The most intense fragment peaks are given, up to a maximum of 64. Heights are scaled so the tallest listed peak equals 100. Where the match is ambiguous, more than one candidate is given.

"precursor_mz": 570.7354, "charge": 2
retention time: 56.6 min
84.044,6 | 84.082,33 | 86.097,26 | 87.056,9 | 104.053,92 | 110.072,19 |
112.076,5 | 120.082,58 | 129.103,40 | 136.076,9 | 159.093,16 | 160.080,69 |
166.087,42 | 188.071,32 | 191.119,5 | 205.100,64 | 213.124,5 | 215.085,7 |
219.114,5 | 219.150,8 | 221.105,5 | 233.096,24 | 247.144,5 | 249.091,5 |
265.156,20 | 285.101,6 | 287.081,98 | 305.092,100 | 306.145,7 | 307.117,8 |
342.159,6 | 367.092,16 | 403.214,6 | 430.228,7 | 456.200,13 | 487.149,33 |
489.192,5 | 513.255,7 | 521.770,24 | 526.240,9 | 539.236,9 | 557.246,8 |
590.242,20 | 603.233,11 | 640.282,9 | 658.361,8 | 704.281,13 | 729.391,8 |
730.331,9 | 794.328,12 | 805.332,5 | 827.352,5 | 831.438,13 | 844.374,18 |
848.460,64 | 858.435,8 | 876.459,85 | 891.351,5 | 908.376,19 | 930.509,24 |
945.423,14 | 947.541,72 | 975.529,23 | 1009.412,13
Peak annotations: 205.100 [y1 +W], 306.145 [y2 +T], 590.242 [y4 +HM(ox)], 794.328 [y6 +GF], 908.376 [y7 +N], 1009.412 [y8 +T], 233.096 [b2 +MT], 526.240 [y4-CH4SO], 730.331 [y6-CH4SO], 844.374 [y7-CH4SO], 891.351 [y7-NH3], 945.423 [y8-CH4SO], 215.085 [b2-H2O], 342.159 [internal-GFH], 456.200 [internal-NGFH], 489.192 [internal-GFHM(ox)], 87.056 [imm(N)], 104.053 [imm(M)], 110.072 [imm(H)], 120.082 [imm(F)], 159.093 [imm(W)]
Ranking:
1. MTNGFHM(ox)TW [0.99]
Modified residues: oxidation on M7
Chemical formula: C50H69N13O14S2
Calculated mass: 1139.4528 Da
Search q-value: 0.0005
Source protein: Tubulin polyglutamylase complex subunit 2 (TPGS2, Q68CL5)
Protein positions: 71-79
Organism: Homo sapiens
Stretches of unproven order: G4-F5, H6-M7

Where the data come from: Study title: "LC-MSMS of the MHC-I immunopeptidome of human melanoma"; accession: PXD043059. The sample derives from Homo sapiens. Conditions of this sample: extract: MHC class I immunoprecipitated peptides. No enzymatic digestion preceded the measurement of these peptides. Tandem mass spectra were obtained on orbitrap.